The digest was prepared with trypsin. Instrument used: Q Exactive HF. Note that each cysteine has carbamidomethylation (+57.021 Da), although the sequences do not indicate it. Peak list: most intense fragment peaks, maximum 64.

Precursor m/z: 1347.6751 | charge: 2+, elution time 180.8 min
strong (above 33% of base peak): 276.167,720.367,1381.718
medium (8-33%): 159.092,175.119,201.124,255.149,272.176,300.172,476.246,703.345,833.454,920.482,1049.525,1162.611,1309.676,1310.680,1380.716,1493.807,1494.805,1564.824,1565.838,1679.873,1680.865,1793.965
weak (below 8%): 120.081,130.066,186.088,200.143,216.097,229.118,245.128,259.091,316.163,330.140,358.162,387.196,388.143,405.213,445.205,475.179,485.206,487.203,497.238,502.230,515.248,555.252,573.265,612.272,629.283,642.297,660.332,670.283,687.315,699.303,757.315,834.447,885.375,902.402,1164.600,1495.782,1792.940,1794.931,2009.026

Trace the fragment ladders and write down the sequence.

In neutral form, the 2+ precursor at m/z 1347.6751 has a mass of 2693.336 Da.

y fragments, read from the C-terminus, starting with one water and one proton (19.018):
y1 175.119: +156.101 = R
y2 276.167: +101.048 = T
y3 405.213: +129.046 = E
y4 476.246: +71.033 = A
y6 720.367: +244.121 = maybe F + P, or L/I + M; order not shown
y7 833.454: +113.087 = L/I
y8 920.482: +87.028 = S
y9 1049.525: +129.043 = E
y10 1162.611: +113.086 = L/I
y11 1309.676: +147.065 = F
y12 1380.716: +71.040 = A
y13 1493.807: +113.091 = L/I
y 1679.873: +186.066 = maybe W, or A + D, or E + G; order not shown
y 1792.940: +113.067 = L/I
MH+ minus the last y ion: 901.40 = a gap, not read here

Reading from the N-terminal end, the b series starts at a proton (1.007):
b2 300.172: +299.165 = maybe L/I + W; order not shown
b3 387.196: +87.024 = S
b4 502.230: +115.034 = D
b5 573.265: +71.035 = A
b6 687.315: +114.050 = N
b8 902.402: +215.087 = maybe N + T, or Q + S; order not shown

So far the sequence reads <299.165>SDAN<215.087>L<186.066>LAFLESL<244.121>AETR, with masses in place of the unread parts. Each L may be isoleucine.

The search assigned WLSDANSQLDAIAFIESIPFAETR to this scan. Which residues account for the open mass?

The gap of 299.165 is WL, calculated 299.163.
The gap of 215.087 is SQ, calculated 215.091.
The gap of 186.066 is DA, calculated 186.064.
The gap of 244.121 is PF, calculated 244.121.
The peptide's calculated mass is 2693.334 Da.

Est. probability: 0.99
Labelled peaks:
imm. F 120.081
imm. W 159.092
y1 175.119
int(AN) 186.088
int(LS) 201.124
int(SQ) 216.097
int(LD) 229.118
int(PF) 245.128
a2 272.176
y2 276.167
b2 300.172
int(PFA) 316.163
int(NSQ) 330.140
b3 387.196
int(SDAN) 388.143
y3 405.213
int(PFAE) 445.205
y4 476.246
b4 502.230
b5-H2O 555.252
b5 573.265
b6-NH3 670.283
b6 687.315
y6-NH3 703.345
y6 720.367
b7-NH3 757.315
y7 833.454
b8-NH3 885.375
b8 902.402
y8 920.482
y9 1049.525
y10 1162.611
y11 1309.676
y11 M+1 1310.680
y12 1380.716
y12 M+1 1381.718
y13 1493.807
y13 M+1 1494.805
y14 1564.824
y14 M+1 1565.838
y15 1679.873
y15 M+1 1680.865
y16 1792.940